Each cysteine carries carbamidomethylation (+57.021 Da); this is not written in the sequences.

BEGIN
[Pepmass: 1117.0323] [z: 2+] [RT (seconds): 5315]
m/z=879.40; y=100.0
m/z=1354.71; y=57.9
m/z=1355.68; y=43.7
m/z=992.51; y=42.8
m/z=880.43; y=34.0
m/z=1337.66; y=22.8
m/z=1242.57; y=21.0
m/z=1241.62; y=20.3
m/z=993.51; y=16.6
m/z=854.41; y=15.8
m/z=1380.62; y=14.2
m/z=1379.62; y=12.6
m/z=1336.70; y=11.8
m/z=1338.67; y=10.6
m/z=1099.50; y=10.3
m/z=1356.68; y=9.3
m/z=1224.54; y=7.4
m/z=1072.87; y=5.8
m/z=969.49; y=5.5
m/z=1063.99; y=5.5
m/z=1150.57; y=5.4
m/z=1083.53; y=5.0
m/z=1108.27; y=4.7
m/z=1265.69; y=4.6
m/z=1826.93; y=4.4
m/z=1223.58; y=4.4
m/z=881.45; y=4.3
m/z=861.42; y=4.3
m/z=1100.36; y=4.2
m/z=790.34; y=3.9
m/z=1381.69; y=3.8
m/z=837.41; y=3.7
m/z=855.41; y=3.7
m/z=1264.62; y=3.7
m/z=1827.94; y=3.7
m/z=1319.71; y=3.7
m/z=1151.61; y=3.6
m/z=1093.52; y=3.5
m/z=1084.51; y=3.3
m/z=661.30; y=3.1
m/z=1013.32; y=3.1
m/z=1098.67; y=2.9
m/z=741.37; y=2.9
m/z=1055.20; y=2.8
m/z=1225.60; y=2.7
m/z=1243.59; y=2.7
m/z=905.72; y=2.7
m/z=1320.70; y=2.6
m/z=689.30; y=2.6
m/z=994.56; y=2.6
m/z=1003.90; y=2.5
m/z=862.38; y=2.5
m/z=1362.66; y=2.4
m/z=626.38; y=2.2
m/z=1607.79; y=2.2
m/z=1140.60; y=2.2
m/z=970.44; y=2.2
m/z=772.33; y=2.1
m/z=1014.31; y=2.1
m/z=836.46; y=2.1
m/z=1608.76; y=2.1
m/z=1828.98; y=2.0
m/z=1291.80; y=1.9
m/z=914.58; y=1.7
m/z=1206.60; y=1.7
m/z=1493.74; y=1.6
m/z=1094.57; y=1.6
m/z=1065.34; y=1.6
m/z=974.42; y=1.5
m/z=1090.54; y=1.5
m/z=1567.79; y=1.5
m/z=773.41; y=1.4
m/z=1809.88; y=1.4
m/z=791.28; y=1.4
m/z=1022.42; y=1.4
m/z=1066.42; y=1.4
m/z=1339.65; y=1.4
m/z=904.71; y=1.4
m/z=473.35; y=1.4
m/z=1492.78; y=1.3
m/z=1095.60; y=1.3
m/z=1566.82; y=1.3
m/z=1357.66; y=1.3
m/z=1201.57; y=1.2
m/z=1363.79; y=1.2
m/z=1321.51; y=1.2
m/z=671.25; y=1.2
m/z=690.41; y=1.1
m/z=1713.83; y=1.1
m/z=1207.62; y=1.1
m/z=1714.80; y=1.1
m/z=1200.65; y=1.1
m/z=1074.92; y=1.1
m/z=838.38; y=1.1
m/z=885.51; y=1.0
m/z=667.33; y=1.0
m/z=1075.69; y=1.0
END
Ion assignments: 667.33 [y6], 879.40 [y8 +PD], 992.51 [y9 +L], 1093.52 [y10 +T], 1150.57 [y11 +G], 1264.62 [y12 +N], 1379.62 [y13 +D], 1607.79 [y15 +DI], 626.38 [b5], 741.37 [b6 +D], 854.41 [b7 +I], 969.49 [b8 +D], 1083.53 [b9 +N], 1140.60 [b10 +G], 1241.62 [b11 +T], 1354.71 [b12 +L], 1713.83 [b15 +PDF], 1826.93 [b16 +I], 861.42 [y8-H2O], 1362.66 [y13-NH3], 836.46 [b7-H2O], 837.41 [b7-NH3], 1223.58 [b11-H2O], 1224.54 [b11-NH3], 1336.70 [b12-H2O], 1337.66 [b12-NH3], 838.38 [b7-NH3 M+1], 855.41 [b7 M+1], 880.43 [y8 M+1], 970.44 [b8 M+1], 993.51 [y9 M+1], 1084.51 [b9 M+1], 1094.57 [y10 M+1], 1151.61 [y11 M+1], 1225.60 [b11-NH3 M+1], 1338.67 [b12-NH3 M+1], 1355.68 [b12 M+1], 1363.79 [y13-NH3 M+1], 1608.76 [y15 M+1], 1714.80 [b15 M+1], 1827.94 [b16 M+1]
Interpretation: IQQQQDIDNGTLPDFISETA
Posterior probability: 0.99
PTMs: none | Explained intensity: 74% | Protein: Malate synthase A (aceB, P08997) | Residues: 52-71 | Neutral mass: 2232.050 Da | Residues whose order the peaks leave open: I1-Q5, P13-D14, S17-A20

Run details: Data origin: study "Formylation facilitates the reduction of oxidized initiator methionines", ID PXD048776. Origin (species): Escherichia coli. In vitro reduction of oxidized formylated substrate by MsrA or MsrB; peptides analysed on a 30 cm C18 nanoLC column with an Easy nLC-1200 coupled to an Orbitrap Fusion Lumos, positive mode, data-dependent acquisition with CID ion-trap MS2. Conditions of this sample: method: C18 nanoLC, Orbitrap Fusion Lumos, positive mode, DDA CID. Proteolysis was carried out with trypsin. The spectra were recorded with CID fragmentation. MS2 resolution: low (0.5 m/z tolerance).